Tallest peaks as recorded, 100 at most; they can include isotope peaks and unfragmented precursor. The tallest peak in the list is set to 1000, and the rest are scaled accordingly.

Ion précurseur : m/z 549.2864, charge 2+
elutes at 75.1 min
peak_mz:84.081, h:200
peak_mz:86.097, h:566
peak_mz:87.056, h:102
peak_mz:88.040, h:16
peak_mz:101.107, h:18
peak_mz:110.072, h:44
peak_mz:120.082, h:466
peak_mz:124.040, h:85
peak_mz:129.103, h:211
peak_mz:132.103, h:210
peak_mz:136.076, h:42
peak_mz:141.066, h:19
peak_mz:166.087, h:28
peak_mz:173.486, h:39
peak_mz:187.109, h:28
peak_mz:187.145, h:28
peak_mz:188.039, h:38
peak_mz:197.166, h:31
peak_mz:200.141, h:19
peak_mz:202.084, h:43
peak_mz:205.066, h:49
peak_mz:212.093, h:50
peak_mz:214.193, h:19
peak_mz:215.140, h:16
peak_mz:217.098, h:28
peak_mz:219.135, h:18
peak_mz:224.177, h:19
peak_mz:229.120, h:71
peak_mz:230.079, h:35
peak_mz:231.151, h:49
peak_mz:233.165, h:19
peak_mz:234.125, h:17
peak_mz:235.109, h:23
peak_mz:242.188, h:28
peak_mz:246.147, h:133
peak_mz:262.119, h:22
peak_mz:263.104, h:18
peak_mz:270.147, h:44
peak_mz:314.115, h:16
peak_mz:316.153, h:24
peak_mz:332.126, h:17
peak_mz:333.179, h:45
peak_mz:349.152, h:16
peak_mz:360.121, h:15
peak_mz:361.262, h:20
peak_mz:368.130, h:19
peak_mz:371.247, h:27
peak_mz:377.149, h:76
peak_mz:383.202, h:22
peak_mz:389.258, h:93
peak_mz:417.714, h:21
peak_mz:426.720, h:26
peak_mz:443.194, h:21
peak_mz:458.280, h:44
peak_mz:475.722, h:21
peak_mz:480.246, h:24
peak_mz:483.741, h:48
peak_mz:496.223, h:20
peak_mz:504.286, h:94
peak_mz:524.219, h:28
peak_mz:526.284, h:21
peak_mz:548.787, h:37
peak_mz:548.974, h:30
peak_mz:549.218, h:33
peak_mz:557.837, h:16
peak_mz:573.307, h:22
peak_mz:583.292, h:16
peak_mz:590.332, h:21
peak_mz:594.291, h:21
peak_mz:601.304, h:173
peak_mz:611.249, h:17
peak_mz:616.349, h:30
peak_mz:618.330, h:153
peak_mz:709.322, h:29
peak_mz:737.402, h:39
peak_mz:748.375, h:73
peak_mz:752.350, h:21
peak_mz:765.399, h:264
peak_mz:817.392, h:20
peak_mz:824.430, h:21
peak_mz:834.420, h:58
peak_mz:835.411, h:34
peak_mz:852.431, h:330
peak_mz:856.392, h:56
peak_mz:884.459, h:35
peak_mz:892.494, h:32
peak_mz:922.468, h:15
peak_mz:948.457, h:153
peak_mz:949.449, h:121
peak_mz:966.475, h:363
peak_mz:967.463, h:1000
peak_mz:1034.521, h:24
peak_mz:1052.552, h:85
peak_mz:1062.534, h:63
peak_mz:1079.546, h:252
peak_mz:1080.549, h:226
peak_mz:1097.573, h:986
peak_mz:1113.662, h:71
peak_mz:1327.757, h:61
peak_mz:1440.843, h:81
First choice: KIFDNFSNL
Assignment confidence: 99%
Also possible: n/a
Chemical formula: C51H76N12O15; Error: +2.7 ppm; Explained intensity: 61%; Bond coverage: 7 of 8; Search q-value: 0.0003; Protein: Zinc finger protein 195 (ZNF195, O14628); Position in protein: 223-231; Measured neutral mass: 1096.558 Da
Peak identities:
m/z 1097.573: p
m/z 86.097: imm L/I
m/z 120.082: imm F
m/z 966.475: b_8
m/z 852.431: b_7
m/z 765.399: b_6
m/z 132.103: y_1
m/z 84.081: imm K-NH3
m/z 601.304: b_5-NH3
m/z 618.330: b_5
m/z 948.457: b_8-H2O
m/z 246.147: y_2
m/z 87.056: imm N
m/z 504.286: b_4
m/z 389.258: b_3
m/z 377.149: internal FDN
m/z 748.375: b_6-NH3
m/z 229.120: y_2-NH3
m/z 834.420: b_7-H2O
m/z 856.392: y_7
m/z 483.741: b_8²⁺
m/z 333.179: y_3
m/z 202.084: internal SN
m/z 737.402: a_6
m/z 230.079: internal DN
m/z 835.411: b_7-NH3
m/z 709.322: y_6
m/z 242.188: b_2
m/z 217.098: internal FS-H2O
m/z 524.219: internal FDNF
m/z 371.247: b_3-H2O
m/z 426.720: b_7²⁺
m/z 316.153: y_3-NH3
m/z 480.246: y_4
m/z 235.109: internal FS
m/z 383.202: b_6²⁺
m/z 262.119: internal NF
m/z 417.714: b_7-H2O²⁺
m/z 590.332: a_5
m/z 594.291: y_5
m/z 361.262: a_3
m/z 214.193: a_2
m/z 224.177: b_2-H2O
m/z 263.104: internal FD
m/z 101.107: a_1
m/z 234.125: internal NF-CO
m/z 349.152: internal NFS
m/z 88.040: imm D

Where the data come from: organism=Homo sapiens. The sample: run type: fraction series; strain: SK-N-MC expressing HLA-A*02:01; material: cells; health: Ewing sarcoma; treatment: untreated; extract: HLA class I peptides (bb7.2 immunoprecipitation); fraction: 5. Digestion: none; peptides measured without protease treatment. The experiment used Orbitrap Fusion as its mass spectrometer.